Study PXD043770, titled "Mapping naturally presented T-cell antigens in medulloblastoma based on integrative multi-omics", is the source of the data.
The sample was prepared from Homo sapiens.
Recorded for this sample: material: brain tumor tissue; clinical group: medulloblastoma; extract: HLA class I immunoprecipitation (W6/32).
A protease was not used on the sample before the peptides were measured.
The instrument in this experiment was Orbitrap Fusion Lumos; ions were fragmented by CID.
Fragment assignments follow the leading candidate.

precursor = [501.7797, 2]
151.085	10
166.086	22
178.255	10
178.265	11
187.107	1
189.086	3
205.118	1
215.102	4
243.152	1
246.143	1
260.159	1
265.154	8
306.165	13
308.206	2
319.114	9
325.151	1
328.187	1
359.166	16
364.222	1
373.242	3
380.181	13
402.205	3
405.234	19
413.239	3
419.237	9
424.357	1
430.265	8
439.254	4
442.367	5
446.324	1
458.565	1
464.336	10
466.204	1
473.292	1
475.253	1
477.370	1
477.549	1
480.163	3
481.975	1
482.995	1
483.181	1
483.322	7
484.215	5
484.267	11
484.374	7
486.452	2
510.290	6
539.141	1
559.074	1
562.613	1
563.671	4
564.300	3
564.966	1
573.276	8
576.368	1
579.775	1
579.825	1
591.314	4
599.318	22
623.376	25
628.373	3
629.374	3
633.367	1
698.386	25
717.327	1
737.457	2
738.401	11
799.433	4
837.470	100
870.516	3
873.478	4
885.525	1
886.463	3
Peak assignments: y1+ = 166.086; y2+ = 265.154; y3+ = 380.181; y5+ = 564.300; b4+ = 439.254; b5+ = 510.290; b6+ = 623.376; b7+ = 738.401; b8+ = 837.470; y4-H2O+ = 475.253; LDV internal = 328.187
Candidates: {"LPDIALDVF": "secure"}
Chemical formula: C48H75N9O14
Monoisotopic mass: 1001.5433 Da
Order not fixed by the main ion series: L1-I4
Likely co-fragmented peptide: ALLDWVTSV, charge 2, m/z 502.28; its peaks: y2+ = 205.118; y3+ = 306.165; y4+ = 405.234; b4+ = 413.239; y5+ = 591.314; b5+ = 599.318; b6+ = 698.386; b7+ = 799.433; b8+ = 886.463